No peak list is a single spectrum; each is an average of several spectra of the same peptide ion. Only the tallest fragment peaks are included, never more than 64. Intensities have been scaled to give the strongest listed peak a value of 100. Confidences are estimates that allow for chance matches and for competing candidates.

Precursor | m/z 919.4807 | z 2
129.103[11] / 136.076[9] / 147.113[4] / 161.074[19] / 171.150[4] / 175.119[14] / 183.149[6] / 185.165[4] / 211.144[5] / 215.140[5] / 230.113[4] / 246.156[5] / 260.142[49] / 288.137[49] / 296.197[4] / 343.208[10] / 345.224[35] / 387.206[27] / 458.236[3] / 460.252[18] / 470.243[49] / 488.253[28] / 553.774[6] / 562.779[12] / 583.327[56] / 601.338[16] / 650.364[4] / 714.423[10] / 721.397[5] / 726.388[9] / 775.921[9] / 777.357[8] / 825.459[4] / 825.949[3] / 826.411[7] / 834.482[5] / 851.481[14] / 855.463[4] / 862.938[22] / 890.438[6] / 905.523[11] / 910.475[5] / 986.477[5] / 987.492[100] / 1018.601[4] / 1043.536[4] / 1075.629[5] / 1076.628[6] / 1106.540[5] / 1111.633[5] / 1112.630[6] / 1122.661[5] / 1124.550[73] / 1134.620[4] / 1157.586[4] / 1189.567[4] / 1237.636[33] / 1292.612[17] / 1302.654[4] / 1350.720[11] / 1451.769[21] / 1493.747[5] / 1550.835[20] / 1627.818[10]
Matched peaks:
- y1 +R, 175.12
- y2 +A, 246.16
- y3 +P, 343.21
- y4 +D, 458.24
- y11, 1189.57
- y12 +L, 1302.65
- y15 +PEV, 1627.82
- y16++ +P, 862.94
- b2 +IP, 211.14
- a2, 183.15
- p-H2O++, 910.48
Top candidate: IPPEVLTSLN[Deamidated]SIDDPAR (90%)
Monoisotopic mass: 1836.9469 Da
Explained intensity: 9%
Stretches of unproven order: P3-V5, T7-D13

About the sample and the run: The sample under study is from Escherichia coli. Tandem mass spectra were obtained by HCD.